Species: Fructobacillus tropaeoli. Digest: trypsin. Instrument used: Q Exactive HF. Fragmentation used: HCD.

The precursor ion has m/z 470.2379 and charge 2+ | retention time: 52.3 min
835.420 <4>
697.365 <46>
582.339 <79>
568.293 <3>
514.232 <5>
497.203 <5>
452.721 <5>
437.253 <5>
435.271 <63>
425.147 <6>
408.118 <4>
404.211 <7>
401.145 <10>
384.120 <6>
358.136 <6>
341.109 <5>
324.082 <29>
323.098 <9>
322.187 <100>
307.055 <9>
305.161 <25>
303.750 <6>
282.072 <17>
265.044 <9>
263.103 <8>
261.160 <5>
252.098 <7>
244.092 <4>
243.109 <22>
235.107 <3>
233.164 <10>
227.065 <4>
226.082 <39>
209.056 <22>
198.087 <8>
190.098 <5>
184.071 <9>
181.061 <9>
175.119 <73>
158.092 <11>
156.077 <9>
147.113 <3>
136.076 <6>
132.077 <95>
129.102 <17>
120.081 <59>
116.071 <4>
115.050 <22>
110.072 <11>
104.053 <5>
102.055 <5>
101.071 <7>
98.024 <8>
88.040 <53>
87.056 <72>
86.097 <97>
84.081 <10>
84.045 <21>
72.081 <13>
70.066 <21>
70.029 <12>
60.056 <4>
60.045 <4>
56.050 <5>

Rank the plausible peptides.
NQDFIFR
Conf.: 0.99
Competing matches: none found

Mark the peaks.
mz,ion
175.119,y1
322.187,y2
435.271,y3
582.339,y4
697.365,y5
243.109,b2
358.136,b3
158.092,y1-NH3
305.161,y2-NH3
404.211,y6-H2O^2+
226.082,b2-NH3
341.109,b3-NH3
87.056,a1
233.164,int FI-CO
235.107,int DF-CO
244.092,int QD
261.160,int FI
263.103,int DF
84.045,immonium Q-NH3
86.097,immonium L/I
88.040,immonium D
101.071,immonium Q
120.081,immonium F